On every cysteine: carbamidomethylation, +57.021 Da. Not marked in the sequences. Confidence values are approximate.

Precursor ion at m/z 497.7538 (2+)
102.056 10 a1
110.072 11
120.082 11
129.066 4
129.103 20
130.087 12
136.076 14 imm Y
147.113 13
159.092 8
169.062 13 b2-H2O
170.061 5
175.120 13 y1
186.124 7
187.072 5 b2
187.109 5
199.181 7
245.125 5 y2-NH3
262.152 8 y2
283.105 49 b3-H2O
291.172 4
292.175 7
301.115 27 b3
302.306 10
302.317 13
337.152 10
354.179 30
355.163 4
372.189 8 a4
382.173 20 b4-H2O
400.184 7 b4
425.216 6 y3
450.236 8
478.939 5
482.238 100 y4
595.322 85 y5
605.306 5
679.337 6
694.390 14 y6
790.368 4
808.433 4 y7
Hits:
* EGNVIGYSR	very high, 99%
Molecular formula: C42H67N13O15
Matched intensity: 65%
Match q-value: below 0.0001
From protein: Sideroflexin-4 (SFXN4, Q3T0M2)
Protein's organism: Bos taurus
Neutral mass: 993.493 Da

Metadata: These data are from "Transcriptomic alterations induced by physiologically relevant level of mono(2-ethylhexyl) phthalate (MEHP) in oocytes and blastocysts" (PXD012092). Derived from Bos taurus. Experimental condition: material: in vitro matured oocytes (pool of 200). Protein digestion was performed with trypsin. The spectra were recorded on Q Exactive.